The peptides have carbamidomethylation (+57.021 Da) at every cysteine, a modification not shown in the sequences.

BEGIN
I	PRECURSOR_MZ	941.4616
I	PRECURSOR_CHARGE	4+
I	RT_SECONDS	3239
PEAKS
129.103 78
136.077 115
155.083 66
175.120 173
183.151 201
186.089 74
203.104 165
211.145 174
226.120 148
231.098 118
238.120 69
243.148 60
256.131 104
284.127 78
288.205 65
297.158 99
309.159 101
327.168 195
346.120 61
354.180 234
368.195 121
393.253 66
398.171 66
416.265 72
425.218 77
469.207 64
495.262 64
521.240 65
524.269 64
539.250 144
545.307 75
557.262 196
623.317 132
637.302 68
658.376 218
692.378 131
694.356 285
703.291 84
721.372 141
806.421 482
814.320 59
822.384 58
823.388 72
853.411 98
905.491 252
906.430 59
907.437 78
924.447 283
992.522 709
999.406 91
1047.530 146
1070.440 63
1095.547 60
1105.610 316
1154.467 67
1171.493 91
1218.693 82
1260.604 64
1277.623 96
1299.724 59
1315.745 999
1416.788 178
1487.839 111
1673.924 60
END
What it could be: {"TEPGTAPAQAPQQPDANACGQGQATPLLSVNFEQIR": "99%"}
Mods: only the fixed ones
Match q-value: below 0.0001
Protein match: Sequestosome-1-like isoform X1 (LOC113496361, A0A7E5VT66)
Taxon: Trichoplusia ni
Precursor neutral mass: 3761.817 Da
Fragment assignments: 1315.745 = y11, 992.522 = y8, 806.421 = y6, 1105.610 = y9, 924.447 = b10, 905.491 = y7, 354.180 = PQQ internal, 658.376 = y11^2, 183.151 = PL-28 internal, 557.262 = b6, 327.168 = PGTA internal, 1416.788 = y12, 211.145 = PL internal, 175.120 = y1, 203.104 = a2, 226.120 = PQ internal, 539.250 = b6-18, 692.378 = y5, 368.195 = APAQ internal, 231.098 = b2, 1487.839 = y13, 256.131 = PGT internal, 297.158 = PAQ internal, 853.411 = b9, 1277.623 = b13, 1218.693 = y10, 284.127 = EPG internal, 425.218 = QAPQ internal, 545.307 = y4, 186.089 = AN internal, 416.265 = y3, 238.120 = PGT-18 internal, 637.302 = PQQPDA internal, 155.083 = PG internal, 398.171 = PDAN internal, 288.205 = y2, 469.207 = QQPD internal, 1260.604 = b13-17, 495.262 = PGTAPA internal, 346.120 = NAC internal, 906.430 = b10-18

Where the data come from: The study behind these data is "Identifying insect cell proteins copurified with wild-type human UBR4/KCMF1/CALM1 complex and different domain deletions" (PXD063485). Species: Trichoplusia ni. Sample conditions: strain: High Five cells; material: purified recombinant human UBR4/KCMF1/CALM1 complex with copurified insect proteins; extract: HisTrap affinity and size-exclusion purification. The peptides come from proteins digested with trypsin. Note that the data were acquired on Orbitrap Exploris 480 with HCD fragmentation.